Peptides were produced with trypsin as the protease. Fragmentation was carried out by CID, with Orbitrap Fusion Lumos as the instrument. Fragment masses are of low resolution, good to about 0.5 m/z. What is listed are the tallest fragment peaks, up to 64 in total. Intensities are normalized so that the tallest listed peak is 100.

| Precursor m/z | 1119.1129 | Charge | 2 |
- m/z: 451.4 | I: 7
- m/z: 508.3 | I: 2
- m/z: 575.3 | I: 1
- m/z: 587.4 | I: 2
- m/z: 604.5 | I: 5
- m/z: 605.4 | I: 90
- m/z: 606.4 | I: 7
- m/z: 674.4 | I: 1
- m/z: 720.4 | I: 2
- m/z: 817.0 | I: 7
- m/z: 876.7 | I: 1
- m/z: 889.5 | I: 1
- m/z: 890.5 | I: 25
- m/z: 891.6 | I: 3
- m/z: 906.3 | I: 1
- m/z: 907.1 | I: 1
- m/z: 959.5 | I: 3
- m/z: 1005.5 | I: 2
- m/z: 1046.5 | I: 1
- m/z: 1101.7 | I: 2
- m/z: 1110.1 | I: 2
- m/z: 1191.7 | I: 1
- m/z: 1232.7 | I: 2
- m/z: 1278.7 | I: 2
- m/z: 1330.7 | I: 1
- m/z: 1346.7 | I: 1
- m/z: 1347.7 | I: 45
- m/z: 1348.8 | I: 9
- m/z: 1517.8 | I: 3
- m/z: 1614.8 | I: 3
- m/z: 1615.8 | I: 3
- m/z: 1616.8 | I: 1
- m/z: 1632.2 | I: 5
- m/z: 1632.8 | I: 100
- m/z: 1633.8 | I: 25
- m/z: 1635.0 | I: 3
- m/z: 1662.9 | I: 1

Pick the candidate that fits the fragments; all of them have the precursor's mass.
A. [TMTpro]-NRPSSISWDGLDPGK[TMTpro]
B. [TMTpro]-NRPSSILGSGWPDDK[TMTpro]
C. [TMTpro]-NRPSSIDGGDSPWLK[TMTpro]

Option A: [TMTpro]-NRPSSISWDGLDPGK[TMTpro].

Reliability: very high
Matched peaks: 451.4 y1; 508.3 y2; 587.4 y3-H2O; 605.4 y3; 606.4 y3 isotope; 720.4 y4; 817.0 b12++; 890.5 y6; 891.6 y6 isotope; 959.5 b6; 1005.5 y7; 1232.7 b8; 1330.7 b9-NH3; 1347.7 b9; 1348.8 b9 isotope; 1517.8 b11; 1614.8 b12-H2O; 1632.8 b12; 1633.8 b12 isotope